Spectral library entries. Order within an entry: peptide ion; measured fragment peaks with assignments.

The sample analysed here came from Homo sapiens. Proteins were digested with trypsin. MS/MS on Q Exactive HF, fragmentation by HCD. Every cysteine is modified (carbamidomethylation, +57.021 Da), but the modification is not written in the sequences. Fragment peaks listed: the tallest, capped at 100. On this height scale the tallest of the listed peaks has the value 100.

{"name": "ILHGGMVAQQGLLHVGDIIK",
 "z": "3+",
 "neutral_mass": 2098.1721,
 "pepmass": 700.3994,
 "mz": [101.071, 102.055, 104.053, 110.072, 120.081, 129.066, 129.102, 130.086, 133.043, 136.076, 143.118, 147.113, 157.134, 159.092, 159.113, 161.092, 171.076, 171.113, 173.128, 175.119, 183.149, 185.129, 185.164, 186.088, 187.144, 189.087, 195.088, 197.128, 199.108, 199.180, 200.104, 200.139, 201.087, 201.123, 211.144, 212.103, 215.139, 227.103, 227.175, 230.113, 240.097, 241.080, 242.114, 242.150, 243.080, 243.132, 251.150, 260.197, 261.090, 272.172, 303.261, 332.127, 333.188, 352.113, 364.233, 369.139, 370.124, 372.123, 373.281, 389.145, 390.132, 407.156, 425.166, 435.233, 448.215, 482.218, 500.177, 501.163, 545.331, 547.286, 601.232, 608.245, 625.008, 629.223, 630.216, 644.398, 645.837, 687.318, 708.385, 750.868, 768.280, 779.423, 781.456, 787.423, 807.413, 863.951, 867.354, 868.476, 887.410, 894.548, 907.482, 920.999, 937.007, 987.538, 995.424, 1052.433, 1064.646, 1092.556, 1142.505, 1213.549],
 "intensity": [27, 18, 31, 75, 68, 8, 55, 26, 7, 33, 11, 61, 10, 11, 10, 12, 19, 14, 23, 29, 18, 8, 9, 11, 13, 13, 10, 7, 9, 24, 8, 11, 12, 15, 14, 27, 12, 8, 11, 7, 45, 24, 9, 19, 13, 8, 8, 13, 61, 32, 9, 28, 14, 16, 32, 33, 100, 14, 8, 8, 11, 25, 40, 21, 8, 8, 18, 39, 16, 8, 10, 10, 35, 80, 27, 16, 9, 8, 11, 13, 17, 10, 24, 8, 8, 11, 12, 13, 9, 22, 9, 7, 9, 8, 8, 11, 16, 14, 20, 20],
 "assignment": ["immonium Q", "", "immonium M", "immonium H", "", "", "y1-H2O", "y1-NH3", "", "", "", "y1", "", "", "", "", "", "", "", "", "", "", "", "", "y3²⁺", "", "", "", "", "a2", "", "", "", "", "", "", "", "", "b2", "", "", "", "", "", "", "", "", "y2", "", "", "", "", "", "", "b3", "", "", "", "y3", "", "", "", "", "", "", "", "", "", "y5", "", "", "", "y18³⁺", "", "", "y6", "", "", "b7", "", "", "b8", "y7", "", "", "b17²⁺", "", "y17²⁺", "", "y8", "b9", "", "y18²⁺", "", "", "", "y10", "b11", "", ""]}
Chance of being right: 0.99

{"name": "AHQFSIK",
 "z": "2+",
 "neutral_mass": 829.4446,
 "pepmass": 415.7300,
 "mz": [101.071, 102.055, 104.053, 110.072, 112.087, 115.087, 116.071, 120.081, 129.066, 129.102, 129.113, 130.087, 133.061, 136.076, 136.087, 143.118, 145.097, 147.113, 155.081, 157.134, 158.093, 159.091, 166.061, 169.097, 169.133, 173.092, 173.128, 175.119, 181.109, 183.113, 185.093, 186.124, 187.107, 192.077, 197.128, 198.087, 199.108, 201.124, 204.135, 209.104, 215.103, 226.119, 227.102, 240.134, 242.187, 244.129, 244.166, 246.157, 251.104, 256.130, 260.197, 260.227, 262.140, 288.204, 303.285, 337.159, 344.976, 345.156, 355.161, 356.104, 356.148, 361.209, 365.684, 369.225, 374.120, 375.226, 380.209, 381.220, 398.203, 398.254, 399.235, 408.187, 426.197, 451.267, 471.172, 476.234, 482.310, 485.274, 486.258, 503.256, 504.268, 523.256, 537.763, 540.278, 553.253, 556.263, 563.274, 570.244, 571.258, 574.299, 575.304, 584.258, 605.333, 612.310, 615.306, 617.297, 622.355, 633.309, 686.337, 730.362],
 "intensity": [14, 12, 6, 26, 4, 7, 5, 17, 6, 100, 4, 47, 7, 14, 6, 7, 9, 84, 7, 5, 12, 5, 10, 4, 10, 7, 12, 48, 10, 9, 11, 4, 12, 11, 12, 5, 13, 17, 5, 26, 9, 12, 34, 5, 8, 5, 10, 5, 4, 6, 86, 5, 27, 8, 12, 8, 6, 4, 6, 5, 10, 10, 70, 9, 8, 5, 13, 5, 5, 4, 8, 14, 39, 5, 72, 19, 4, 8, 5, 5, 14, 5, 4, 6, 4, 11, 5, 8, 5, 7, 13, 8, 6, 5, 6, 4, 6, 35, 5, 52],
 "assignment": ["immonium Q", "", "", "immonium H", "", "", "", "immonium F", "", "y1-H2O", "", "y1-NH3", "", "", "", "", "", "y1", "", "", "", "", "", "", "", "", "", "", "a2", "", "", "", "", "", "", "", "", "", "", "b2", "", "", "", "", "y2-H2O", "", "", "", "", "", "y2", "", "", "", "", "b3", "", "", "", "", "", "", "", "", "", "", "y6²⁺", "", "", "", "", "", "", "", "", "", "", "", "", "", "", "", "", "", "b5-H2O", "", "", "", "b5", "", "", "", "y5-NH3", "", "", "", "y5", "", "", ""]}
Chance of being right: 0.98

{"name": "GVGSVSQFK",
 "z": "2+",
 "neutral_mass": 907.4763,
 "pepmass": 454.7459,
 "mz": [101.071, 102.055, 104.053, 110.072, 112.087, 116.017, 120.081, 127.087, 129.066, 129.102, 130.086, 136.076, 143.118, 145.097, 147.113, 155.081, 157.097, 159.077, 159.093, 161.038, 166.061, 171.113, 173.092, 173.129, 175.119, 181.061, 181.109, 183.113, 183.149, 185.093, 185.165, 187.145, 192.077, 197.129, 199.054, 201.123, 203.100, 203.121, 209.104, 211.143, 213.088, 215.140, 216.097, 225.125, 226.118, 227.048, 231.098, 235.144, 237.135, 240.135, 242.151, 244.074, 244.167, 246.181, 258.145, 266.162, 272.070, 272.173, 276.155, 284.172, 285.135, 294.180, 300.188, 303.262, 308.171, 324.679, 341.224, 369.226, 372.226, 377.203, 383.238, 390.113, 391.690, 419.244, 420.240, 426.283, 435.137, 438.246, 442.242, 458.266, 469.279, 476.271, 509.278, 510.274, 514.281, 531.318, 532.317, 552.291, 553.273, 561.276, 570.300, 603.329, 608.342, 624.311, 627.362, 639.336, 726.348, 734.379, 752.398, 753.424],
 "intensity": [12, 12, 10, 31, 3, 3, 31, 11, 10, 100, 27, 56, 6, 5, 45, 9, 14, 4, 4, 3, 4, 3, 8, 8, 23, 3, 4, 10, 6, 3, 5, 4, 9, 12, 9, 10, 5, 4, 69, 6, 3, 5, 5, 4, 5, 13, 5, 5, 4, 5, 5, 7, 5, 22, 13, 8, 18, 5, 10, 9, 3, 8, 4, 5, 48, 3, 9, 4, 3, 30, 7, 3, 5, 5, 3, 15, 5, 10, 13, 3, 10, 11, 11, 3, 3, 3, 5, 4, 9, 4, 7, 4, 5, 6, 3, 13, 4, 3, 27, 15],
 "assignment": ["immonium Q", "", "", "", "", "", "immonium F", "", "", "a2", "y1-NH3", "", "", "", "y1", "", "b2", "", "", "", "", "", "", "", "", "", "", "", "", "", "", "", "", "", "", "", "", "", "", "", "", "", "", "", "", "", "", "", "", "", "", "", "", "", "", "", "", "", "", "", "", "y2", "", "", "", "", "", "", "", "", "", "", "", "", "", "", "", "", "", "", "", "", "y4", "", "", "", "", "", "", "", "", "", "y5", "", "", "", "", "y7-H2O", "y7", ""]}
Chance of being right: 0.99

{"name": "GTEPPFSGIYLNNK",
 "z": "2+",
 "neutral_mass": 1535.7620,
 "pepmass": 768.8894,
 "mz": [101.071, 102.055, 104.053, 110.072, 120.081, 129.102, 130.086, 131.082, 136.076, 141.066, 147.113, 159.076, 159.092, 173.128, 175.119, 183.113, 185.165, 199.108, 200.139, 201.124, 213.087, 215.139, 226.119, 227.101, 228.135, 232.111, 234.145, 243.134, 245.127, 249.160, 255.109, 258.144, 261.156, 270.109, 272.172, 273.119, 302.116, 310.176, 341.146, 347.229, 351.182, 359.203, 360.155, 375.197, 399.161, 459.223, 460.313, 475.260, 487.198, 534.734, 573.397, 576.803, 625.332, 651.344, 659.346, 677.305, 701.358, 731.469, 732.462, 759.407, 762.378, 790.389, 814.443, 821.448, 850.412, 862.497, 886.351, 898.474, 908.487, 919.533, 920.552, 955.372, 971.458, 973.381, 977.505, 989.496, 1006.563, 1025.501, 1026.512, 1050.518, 1051.529, 1055.544, 1063.581, 1068.463, 1086.476, 1090.599, 1097.563, 1137.510, 1152.600, 1164.633, 1165.589, 1215.513, 1219.612, 1221.644, 1249.654, 1278.661, 1308.658, 1328.602, 1335.706, 1336.683],
 "intensity": [10, 15, 12, 12, 25, 34, 14, 7, 43, 13, 26, 10, 8, 100, 19, 11, 7, 7, 15, 36, 8, 8, 8, 14, 7, 10, 56, 7, 6, 8, 7, 11, 12, 8, 7, 9, 7, 8, 7, 23, 10, 7, 16, 9, 8, 8, 16, 14, 8, 13, 9, 10, 72, 12, 8, 7, 92, 23, 7, 8, 7, 8, 20, 8, 7, 7, 10, 7, 11, 26, 9, 18, 8, 20, 41, 7, 20, 7, 7, 8, 8, 7, 37, 7, 8, 15, 8, 8, 17, 11, 7, 30, 8, 9, 11, 7, 7, 8, 18, 11],
 "assignment": ["", "immonium E", "", "", "immonium F", "y1-H2O", "y1-NH3", "a2", "immonium Y", "b2-H2O", "y1", "b2", "", "", "", "", "", "", "", "", "", "", "", "", "", "", "", "", "", "", "", "internal-SGI", "y2", "b3-H2O", "", "", "", "", "", "", "", "", "", "y3", "", "", "", "", "", "", "", "y10²⁺", "y11²⁺", "y5", "", "", "", "", "", "", "", "", "", "y7", "", "", "", "", "y8", "", "", "", "", "", "", "", "", "", "", "", "", "y9", "", "", "", "", "", "", "y10", "", "", "", "", "", "y11", "", "", "", "", ""]}
Chance of being right: 0.99

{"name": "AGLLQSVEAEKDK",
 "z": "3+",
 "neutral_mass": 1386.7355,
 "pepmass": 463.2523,
 "mz": [101.071, 102.055, 104.053, 110.072, 115.050, 120.081, 129.066, 129.102, 130.050, 130.086, 131.081, 131.118, 136.076, 141.102, 143.118, 147.113, 157.061, 157.134, 158.093, 159.092, 159.113, 165.102, 166.061, 169.097, 171.113, 173.128, 175.072, 175.119, 183.113, 183.149, 187.107, 196.145, 197.128, 198.088, 199.180, 201.123, 203.066, 204.134, 214.155, 215.139, 216.098, 216.660, 225.123, 227.176, 229.118, 234.123, 240.135, 242.150, 249.160, 251.150, 258.145, 262.140, 266.161, 267.109, 270.144, 284.197, 311.172, 327.239, 329.181, 342.202, 351.177, 359.029, 360.029, 390.236, 403.228, 430.088, 453.235, 467.745, 499.251, 499.748, 508.256, 508.751, 517.263, 519.281, 523.260, 532.270, 556.286, 573.803, 587.782, 590.316, 596.789, 619.321, 644.854, 650.365, 653.331, 659.354, 669.331, 701.345, 709.876, 713.384, 714.393, 719.357, 767.388, 797.427, 818.425, 887.438, 905.458, 934.480, 1016.494, 1033.514],
 "intensity": [25, 19, 5, 45, 20, 62, 16, 60, 8, 22, 10, 21, 63, 11, 36, 33, 43, 5, 5, 9, 16, 7, 6, 6, 16, 8, 24, 55, 13, 15, 8, 6, 20, 5, 31, 100, 20, 8, 7, 9, 6, 10, 12, 9, 34, 6, 8, 60, 11, 24, 5, 12, 10, 6, 6, 6, 6, 7, 8, 6, 6, 6, 14, 14, 11, 10, 8, 15, 6, 6, 33, 40, 12, 10, 8, 19, 8, 18, 10, 26, 16, 9, 8, 12, 23, 6, 35, 9, 11, 6, 11, 35, 18, 17, 16, 6, 53, 8, 11, 11],
 "assignment": ["a2", "immonium E", "", "", "", "", "b2", "y1-H2O", "", "y1-NH3", "", "", "", "", "", "y1", "", "", "", "", "", "", "", "", "", "", "", "", "", "", "y3-NH3²⁺", "", "", "", "", "", "", "", "a3", "", "", "", "", "", "", "", "", "b3", "", "", "", "y2", "", "", "", "internal-GLL", "internal-LQS-H2O", "", "internal-LQS", "", "y6-H2O²⁺", "", "", "y3", "", "", "y8²⁺", "", "", "", "y9-H2O²⁺", "y9-NH3²⁺", "y9²⁺", "y4", "", "", "", "y10²⁺", "", "y5", "", "", "", "", "", "", "", "y6-H2O", "", "", "", "y6", "", "", "y7", "", "y8", "", "y9-NH3", "y9"]}
Chance of being right: 0.99